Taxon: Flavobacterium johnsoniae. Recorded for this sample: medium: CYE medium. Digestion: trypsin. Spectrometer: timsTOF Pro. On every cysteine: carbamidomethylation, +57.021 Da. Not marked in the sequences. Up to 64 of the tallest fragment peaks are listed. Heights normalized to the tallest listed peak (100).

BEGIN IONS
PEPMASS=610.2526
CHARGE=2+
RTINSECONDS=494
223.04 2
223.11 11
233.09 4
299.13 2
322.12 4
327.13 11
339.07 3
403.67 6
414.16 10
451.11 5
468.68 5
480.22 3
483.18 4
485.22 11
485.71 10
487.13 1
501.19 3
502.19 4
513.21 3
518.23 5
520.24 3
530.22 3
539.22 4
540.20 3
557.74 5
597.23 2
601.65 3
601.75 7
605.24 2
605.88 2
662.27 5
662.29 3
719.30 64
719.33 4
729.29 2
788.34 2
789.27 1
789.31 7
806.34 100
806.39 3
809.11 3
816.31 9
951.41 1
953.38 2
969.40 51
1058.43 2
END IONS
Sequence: SYYSGGSNDNR [99%]
Formula: C49H70N16O21
Calculated mass: 1218.4901 Da
Explained intensity: 71%
Bond coverage: 5 of 10
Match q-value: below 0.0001
Measured neutral mass: 1218.491 Da
Residues whose order the peaks leave open: S1-Y2, G5-S7, D9-R11
Fragment annotation: 223.11 -> a2, 233.09 -> b2-H2O, 403.67 -> y8++, 414.16 -> b3, 483.18 -> b4-H2O, 501.19 -> b4, 518.23 -> y4, 540.20 -> b5-H2O, 557.74 -> y10-H2O++, 597.23 -> b6-H2O, 719.30 -> y7, 789.31 -> y8-NH3, 806.34 -> y8, 816.31 -> b8, 969.40 -> y9